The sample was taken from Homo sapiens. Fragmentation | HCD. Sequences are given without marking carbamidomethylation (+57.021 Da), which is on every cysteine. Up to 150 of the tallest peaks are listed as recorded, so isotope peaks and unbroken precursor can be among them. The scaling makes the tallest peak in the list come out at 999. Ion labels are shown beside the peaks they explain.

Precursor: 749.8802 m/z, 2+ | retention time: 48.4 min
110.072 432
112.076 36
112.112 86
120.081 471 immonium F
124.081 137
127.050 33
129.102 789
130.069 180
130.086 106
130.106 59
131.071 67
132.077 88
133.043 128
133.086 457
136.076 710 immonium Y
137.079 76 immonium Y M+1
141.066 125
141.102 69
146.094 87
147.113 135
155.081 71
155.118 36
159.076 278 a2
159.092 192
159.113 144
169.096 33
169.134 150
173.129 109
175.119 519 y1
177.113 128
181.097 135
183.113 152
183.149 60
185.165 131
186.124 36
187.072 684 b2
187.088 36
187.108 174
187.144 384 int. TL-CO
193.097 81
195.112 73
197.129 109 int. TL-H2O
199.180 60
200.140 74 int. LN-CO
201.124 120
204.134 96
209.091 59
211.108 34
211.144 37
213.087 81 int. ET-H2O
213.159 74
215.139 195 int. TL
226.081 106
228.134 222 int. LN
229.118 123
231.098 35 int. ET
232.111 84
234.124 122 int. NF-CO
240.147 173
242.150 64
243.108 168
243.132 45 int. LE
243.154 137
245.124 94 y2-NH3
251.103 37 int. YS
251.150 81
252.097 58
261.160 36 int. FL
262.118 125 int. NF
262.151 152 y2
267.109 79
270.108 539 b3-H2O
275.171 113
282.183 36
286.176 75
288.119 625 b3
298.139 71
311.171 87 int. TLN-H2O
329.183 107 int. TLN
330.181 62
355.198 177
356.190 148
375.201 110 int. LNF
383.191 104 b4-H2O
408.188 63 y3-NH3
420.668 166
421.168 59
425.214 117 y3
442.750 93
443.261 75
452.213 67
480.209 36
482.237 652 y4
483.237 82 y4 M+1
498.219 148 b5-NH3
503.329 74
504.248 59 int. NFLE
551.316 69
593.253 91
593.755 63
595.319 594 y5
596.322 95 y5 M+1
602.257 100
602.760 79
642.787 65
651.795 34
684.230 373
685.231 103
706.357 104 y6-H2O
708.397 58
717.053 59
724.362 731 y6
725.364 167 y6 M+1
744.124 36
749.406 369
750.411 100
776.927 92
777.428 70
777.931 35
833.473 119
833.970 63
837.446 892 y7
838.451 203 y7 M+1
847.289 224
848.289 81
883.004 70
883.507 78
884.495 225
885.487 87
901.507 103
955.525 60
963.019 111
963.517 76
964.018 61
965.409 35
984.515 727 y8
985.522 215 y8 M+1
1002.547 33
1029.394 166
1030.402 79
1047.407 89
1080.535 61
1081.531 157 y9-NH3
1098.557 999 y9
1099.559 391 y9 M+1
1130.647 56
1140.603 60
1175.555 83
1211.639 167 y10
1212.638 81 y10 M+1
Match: GETLNFLEIGYSR
Match confidence: very strong
Elemental formula: C67H103N17O22 | Mass error: -0.3 ppm | Intensity explained: 53% | From protein: Extracellular matrix protein 1 (ECM1, Q16610) | Location: 207-219 | Protein's organism: Homo sapiens | Observed mass: 1497.746 Da